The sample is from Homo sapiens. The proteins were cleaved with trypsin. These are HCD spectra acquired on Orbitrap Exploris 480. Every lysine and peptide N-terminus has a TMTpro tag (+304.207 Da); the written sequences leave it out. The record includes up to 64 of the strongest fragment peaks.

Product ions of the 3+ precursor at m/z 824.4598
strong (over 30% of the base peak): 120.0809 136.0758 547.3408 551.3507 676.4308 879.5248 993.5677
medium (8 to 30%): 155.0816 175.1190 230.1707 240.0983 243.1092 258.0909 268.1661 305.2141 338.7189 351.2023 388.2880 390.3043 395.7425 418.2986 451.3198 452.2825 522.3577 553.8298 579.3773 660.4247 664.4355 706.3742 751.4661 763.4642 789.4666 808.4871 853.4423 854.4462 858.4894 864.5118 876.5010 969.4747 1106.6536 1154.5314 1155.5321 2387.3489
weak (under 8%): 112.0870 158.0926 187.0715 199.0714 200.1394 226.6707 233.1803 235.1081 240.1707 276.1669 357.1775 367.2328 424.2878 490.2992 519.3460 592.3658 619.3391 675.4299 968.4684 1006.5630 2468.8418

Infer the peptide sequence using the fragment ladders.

A neutral mass of 2470.358 Da follows from the precursor at m/z 824.4598 with charge 3+.

Series: y; read from: C-terminus; start: water plus a proton (19.018):
y1 451.3198: +432.3020 = K(+304.21)
y2 522.3577: +71.0379 = A
y3 579.3773: +57.0196 = G
y4 676.4308: +97.0535 = P
y5 763.4642: +87.0334 = S
y6 864.5118: +101.0476 = T
Intact peptide (MH+) less the final y ion: 1606.85 = an unread stretch

b series, reading in from the N-terminus, initial value a proton (1.007):
b1 452.2825: +451.2752 = F with the terminal +304.21
b2 551.3507: +99.0682 = V
b3 664.4355: +113.0848 = L/I
b4 751.4661: +87.0306 = S
b5 808.4871: +57.0210 = G
b6 879.5248: +71.0377 = A
b7 993.5677: +114.0429 = N
b8 1106.6536: +113.0859 = L/I

Between the cleavages of b 1106.6536 and y 864.5118, by the precursor mass: 501.21 = an unread stretch

These steps get as far as FVLSGANL[501.21]TSPGAK, leaving the gaps open. Leu and Ile weigh the same, so both are written L.

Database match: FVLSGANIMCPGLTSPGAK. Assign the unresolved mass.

MCPGL weighs 501.208, for the gap of 501.21.
Total: 2470.357 Da calculated, 2470.358 Da from the precursor.

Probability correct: 0.99
Marked peaks: 120.0809 Imm-F, 676.4308 y(4), 993.5677 b(7), 551.3507 b(2), 879.5248 b(6), 451.3198 y(1), 155.0816 internal-PG, 664.4355 b(3), 579.3773 y(3), 452.2825 b(1), 763.4642 y(5), 808.4871 b(5), 305.2141 cleaved tag, 751.4661 b(4), 1106.6536 b(8), 338.7189 y(4)^2+, 864.5118 y(6), 268.1661 internal-PGL, 258.0909 internal-CPG, 522.3577 y(2), 243.1092 internal-GAN, 424.2878 a(1)